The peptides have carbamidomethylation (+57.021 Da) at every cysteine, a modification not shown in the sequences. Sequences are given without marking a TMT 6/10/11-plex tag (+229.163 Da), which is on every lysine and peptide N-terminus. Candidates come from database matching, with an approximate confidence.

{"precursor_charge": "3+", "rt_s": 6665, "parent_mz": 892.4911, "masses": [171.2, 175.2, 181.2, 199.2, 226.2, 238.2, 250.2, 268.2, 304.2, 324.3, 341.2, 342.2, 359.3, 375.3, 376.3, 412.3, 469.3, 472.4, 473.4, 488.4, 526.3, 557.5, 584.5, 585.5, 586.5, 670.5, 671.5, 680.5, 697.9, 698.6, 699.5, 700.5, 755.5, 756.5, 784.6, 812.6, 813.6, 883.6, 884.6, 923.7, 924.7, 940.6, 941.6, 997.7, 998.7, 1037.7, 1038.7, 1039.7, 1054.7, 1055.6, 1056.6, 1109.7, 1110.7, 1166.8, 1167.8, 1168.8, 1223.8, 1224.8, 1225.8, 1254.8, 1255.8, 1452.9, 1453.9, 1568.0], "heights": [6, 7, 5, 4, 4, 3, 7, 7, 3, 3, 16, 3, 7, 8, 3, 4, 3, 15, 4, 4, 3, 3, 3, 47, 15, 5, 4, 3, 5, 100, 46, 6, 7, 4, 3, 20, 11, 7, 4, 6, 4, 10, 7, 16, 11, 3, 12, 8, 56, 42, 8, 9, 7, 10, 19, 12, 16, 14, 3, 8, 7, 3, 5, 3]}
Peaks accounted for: 175.2: y1, 304.2: y2, 359.3: b1, 375.3: y3, 376.3: y3 isotope, 472.4: b2, 473.4: b2 isotope, 488.4: y4, 557.5: a3, 585.5: b3, 586.5: b3 isotope, 698.6: y6 or b4, 812.6: y8, 813.6: y8 isotope, 883.6: y9, 884.6: y9 isotope, 940.6: y10, 941.6: y10 isotope, 997.7: y11, 998.7: y11 isotope, 1038.7: b7, 1039.7: b7 isotope, 1054.7: y12, 1055.6: y12 isotope, 1109.7: b8, 1110.7: b8 isotope, 1166.8: b9, 1167.8: y13, 1168.8: y13 isotope, 1223.8: b10, 1224.8: b10 isotope, 1254.8: y14, 1255.8: y14 isotope, 1452.9: y16
Assignment: ELLLPQDAGGPTSLGGGAGGPLLAER (confidence 99%)
Calculated mass: 2674.4493 Da; Share of listed intensity explained: 74%; Protein: Zinc finger and BTB domain-containing protein 10 (ZBTB10, Q96DT7); Protein's organism: Homo sapiens; Neutral mass: 2674.451 Da

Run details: The specimen is from Homo sapiens. The protease used was trypsin. Mass spectrometer: Orbitrap Fusion. Fragmentation method: HCD. Expect fragment mass errors of up to 0.5 m/z.